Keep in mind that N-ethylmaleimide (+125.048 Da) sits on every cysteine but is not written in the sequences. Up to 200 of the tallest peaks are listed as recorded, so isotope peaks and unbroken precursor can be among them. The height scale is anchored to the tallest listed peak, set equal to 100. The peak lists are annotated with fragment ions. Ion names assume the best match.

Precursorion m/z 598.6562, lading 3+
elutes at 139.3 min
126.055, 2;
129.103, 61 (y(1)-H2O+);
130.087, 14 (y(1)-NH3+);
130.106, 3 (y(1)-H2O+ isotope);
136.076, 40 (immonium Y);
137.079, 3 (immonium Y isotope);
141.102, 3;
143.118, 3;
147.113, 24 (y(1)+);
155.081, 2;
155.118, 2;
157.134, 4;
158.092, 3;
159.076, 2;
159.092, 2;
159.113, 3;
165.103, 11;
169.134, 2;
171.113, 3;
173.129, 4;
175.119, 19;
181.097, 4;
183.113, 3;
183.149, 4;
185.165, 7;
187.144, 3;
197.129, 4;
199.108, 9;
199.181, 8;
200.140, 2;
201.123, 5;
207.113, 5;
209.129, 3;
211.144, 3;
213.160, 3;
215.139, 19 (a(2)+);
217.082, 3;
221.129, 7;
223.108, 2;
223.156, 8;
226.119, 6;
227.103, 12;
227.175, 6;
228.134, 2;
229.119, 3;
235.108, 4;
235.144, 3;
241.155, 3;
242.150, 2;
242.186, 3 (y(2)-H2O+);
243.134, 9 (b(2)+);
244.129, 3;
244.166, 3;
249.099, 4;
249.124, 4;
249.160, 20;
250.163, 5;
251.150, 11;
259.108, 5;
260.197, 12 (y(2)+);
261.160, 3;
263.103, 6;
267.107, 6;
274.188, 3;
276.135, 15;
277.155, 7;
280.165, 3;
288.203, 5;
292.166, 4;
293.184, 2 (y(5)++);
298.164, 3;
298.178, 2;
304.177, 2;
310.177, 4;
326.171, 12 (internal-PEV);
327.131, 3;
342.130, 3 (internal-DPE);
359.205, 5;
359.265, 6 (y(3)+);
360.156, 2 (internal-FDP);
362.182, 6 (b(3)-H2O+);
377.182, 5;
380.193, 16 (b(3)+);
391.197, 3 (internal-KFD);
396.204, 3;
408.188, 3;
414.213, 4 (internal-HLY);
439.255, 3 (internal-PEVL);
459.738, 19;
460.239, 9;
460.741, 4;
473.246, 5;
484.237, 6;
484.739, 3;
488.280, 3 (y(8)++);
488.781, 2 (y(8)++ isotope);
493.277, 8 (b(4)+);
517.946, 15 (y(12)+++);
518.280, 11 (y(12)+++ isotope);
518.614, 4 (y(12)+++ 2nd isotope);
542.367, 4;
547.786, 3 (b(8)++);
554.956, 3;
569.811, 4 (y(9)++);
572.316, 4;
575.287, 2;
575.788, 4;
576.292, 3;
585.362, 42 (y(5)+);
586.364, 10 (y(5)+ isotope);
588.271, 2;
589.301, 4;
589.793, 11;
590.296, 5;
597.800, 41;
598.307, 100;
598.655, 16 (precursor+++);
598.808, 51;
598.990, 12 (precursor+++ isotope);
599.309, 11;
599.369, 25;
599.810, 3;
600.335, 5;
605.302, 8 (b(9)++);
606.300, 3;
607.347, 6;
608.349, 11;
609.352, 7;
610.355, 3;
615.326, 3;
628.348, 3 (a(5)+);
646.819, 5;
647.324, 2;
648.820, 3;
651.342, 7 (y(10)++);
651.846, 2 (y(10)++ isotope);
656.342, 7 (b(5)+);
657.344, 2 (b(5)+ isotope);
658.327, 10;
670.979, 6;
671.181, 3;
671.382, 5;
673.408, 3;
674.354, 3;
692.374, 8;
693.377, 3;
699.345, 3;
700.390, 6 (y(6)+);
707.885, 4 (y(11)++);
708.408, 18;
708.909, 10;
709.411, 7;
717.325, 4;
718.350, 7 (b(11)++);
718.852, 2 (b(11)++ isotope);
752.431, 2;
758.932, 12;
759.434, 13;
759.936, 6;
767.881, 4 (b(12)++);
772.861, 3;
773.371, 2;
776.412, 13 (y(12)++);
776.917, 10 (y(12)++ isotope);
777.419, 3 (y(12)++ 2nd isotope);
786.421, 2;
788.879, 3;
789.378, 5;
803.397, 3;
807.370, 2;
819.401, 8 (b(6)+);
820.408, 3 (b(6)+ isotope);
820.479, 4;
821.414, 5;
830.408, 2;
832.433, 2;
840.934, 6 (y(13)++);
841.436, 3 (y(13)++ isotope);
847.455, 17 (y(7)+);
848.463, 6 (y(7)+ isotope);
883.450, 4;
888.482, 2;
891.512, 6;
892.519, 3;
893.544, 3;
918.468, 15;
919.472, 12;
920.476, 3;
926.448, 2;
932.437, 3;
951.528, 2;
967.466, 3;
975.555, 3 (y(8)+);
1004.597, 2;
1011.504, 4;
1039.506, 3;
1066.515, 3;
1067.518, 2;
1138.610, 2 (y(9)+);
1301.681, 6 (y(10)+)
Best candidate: IEHLYYKFDPEVLK
Certainty: 99%
Alternatives: nothing close
Mods: none; Elemental formula: C87H128N18O23; Explained intensity: 36%; Bond coverage: 12 of 13; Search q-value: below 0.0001; From protein: Eukaryotic translation initiation factor 3 subunit C (eIF3c, A1ZAX1); Protein positions: 484-497; Neutral mass: 1792.947 Da; Order not shown by the fragments: P10-E11
Likely interfering peptide: FQTPADKLAFMGPLKK/3 at m/z 598.00, with b(2)+ at 276.135, b(3)+ at 377.182, y(5)+ at 542.367, y(6)+ at 673.408, y(7)+ at 820.479, y(8)+ at 891.512, y(9)+ at 1004.597

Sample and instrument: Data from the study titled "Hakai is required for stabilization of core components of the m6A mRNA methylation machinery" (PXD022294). The analysed material came from Drosophila melanogaster. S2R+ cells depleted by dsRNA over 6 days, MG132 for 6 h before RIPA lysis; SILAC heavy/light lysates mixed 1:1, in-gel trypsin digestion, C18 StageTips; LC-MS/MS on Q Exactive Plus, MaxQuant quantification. Sample details: strain: S2R+; material: cells; genotype: control knockdown (lacZ dsRNA). The protein sample was treated with trypsin for digestion. These are HCD spectra acquired on Q Exactive Plus.